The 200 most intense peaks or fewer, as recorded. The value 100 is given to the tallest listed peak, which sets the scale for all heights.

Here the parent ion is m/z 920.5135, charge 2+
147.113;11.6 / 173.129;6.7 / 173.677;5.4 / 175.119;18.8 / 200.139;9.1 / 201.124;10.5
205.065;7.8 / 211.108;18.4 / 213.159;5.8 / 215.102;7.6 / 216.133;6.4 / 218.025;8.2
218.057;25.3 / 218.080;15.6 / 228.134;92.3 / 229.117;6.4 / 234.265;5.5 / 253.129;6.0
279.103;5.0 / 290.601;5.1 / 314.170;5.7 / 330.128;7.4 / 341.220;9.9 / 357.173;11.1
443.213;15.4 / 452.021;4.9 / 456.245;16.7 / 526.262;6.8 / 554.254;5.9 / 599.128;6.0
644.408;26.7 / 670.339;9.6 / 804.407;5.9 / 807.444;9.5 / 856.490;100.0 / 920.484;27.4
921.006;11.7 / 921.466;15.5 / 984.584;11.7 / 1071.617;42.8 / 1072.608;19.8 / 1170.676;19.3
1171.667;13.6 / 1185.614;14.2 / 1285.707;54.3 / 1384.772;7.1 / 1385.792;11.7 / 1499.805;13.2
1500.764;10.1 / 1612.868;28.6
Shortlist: {"NLLDHLTRM(ox)RSNLLK": 0.90}
Elemental formula: C78H138N26O23S
Mass error: -1.3 ppm
Intensity explained: 26%
Bonds covered: 5 of 14
Species: Homo sapiens
Ions assigned:
* 147.113 = y1
* 200.139 = a2
* 211.108 = b2-NH3
* 228.134 = b2
* 341.220 = b3
* 456.245 = b4
* 807.444 = b7
* 1384.772 = y11
* 1499.805 = y12
* 1612.868 = y13

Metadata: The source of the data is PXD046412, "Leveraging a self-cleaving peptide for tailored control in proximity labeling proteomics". organism=Homo sapiens. Sample conditions: material: cells; extract: streptavidin pull-down of biotinylated proteins. The proteins were cleaved with trypsin. The experiment used Q Exactive HF as its mass spectrometer. Peaks come from MaxQuant's processed lists, in which most multiply charged fragments are given as 1+.